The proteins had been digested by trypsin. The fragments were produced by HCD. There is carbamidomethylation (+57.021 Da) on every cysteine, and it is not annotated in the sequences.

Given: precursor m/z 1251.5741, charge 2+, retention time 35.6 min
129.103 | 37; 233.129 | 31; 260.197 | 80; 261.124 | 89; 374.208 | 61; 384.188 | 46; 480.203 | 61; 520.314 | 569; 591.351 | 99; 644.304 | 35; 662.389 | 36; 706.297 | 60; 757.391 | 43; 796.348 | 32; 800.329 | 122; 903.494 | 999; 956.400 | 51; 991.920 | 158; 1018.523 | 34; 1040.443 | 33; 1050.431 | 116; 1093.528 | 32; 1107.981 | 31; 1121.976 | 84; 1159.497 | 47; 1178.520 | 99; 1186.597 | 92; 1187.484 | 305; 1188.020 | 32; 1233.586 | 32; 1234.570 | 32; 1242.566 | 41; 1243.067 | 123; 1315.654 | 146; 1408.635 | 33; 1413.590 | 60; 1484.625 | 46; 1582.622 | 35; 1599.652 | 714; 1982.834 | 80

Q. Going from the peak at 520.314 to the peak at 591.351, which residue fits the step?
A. Here the gap is 71.037, a match for alanine (A) with its residue mass of 71.037.

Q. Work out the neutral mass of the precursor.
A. Neutral mass = 2 × (m/z − 1.00728) = 2501.134 Da.

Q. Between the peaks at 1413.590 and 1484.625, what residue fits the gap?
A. Peak-to-peak difference 71.035; matches alanine (A), residue mass 71.037.

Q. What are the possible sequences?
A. YCRPESQEHPEADPGSAAPYLK
Estimated confidence: near certain

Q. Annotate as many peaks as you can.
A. y1-H2O 129.10, internal-PY-CO 233.13, y2 260.20, internal-PY 261.12, internal-PYL 374.21, internal-PGSAA 384.19, b3 480.20, y4 520.31, y5 591.35, y6 662.39, b5 706.30, b13^2 800.33, y9 903.49, b17^2 956.40, b18^2 991.92, y10 1018.52, b19^2 1040.44, b8 1050.43, b20^2 1121.98, a9 1159.50, b21^2 1178.52, b9 1187.48, prec-H2O^2 1242.57, prec-NH3^2 1243.07, y13 1315.65, b11 1413.59, b12 1484.63, b13-NH3 1582.62, b13 1599.65, b18 1982.83

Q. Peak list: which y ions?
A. y2, y4, y5, y6, y9, y10 and y13.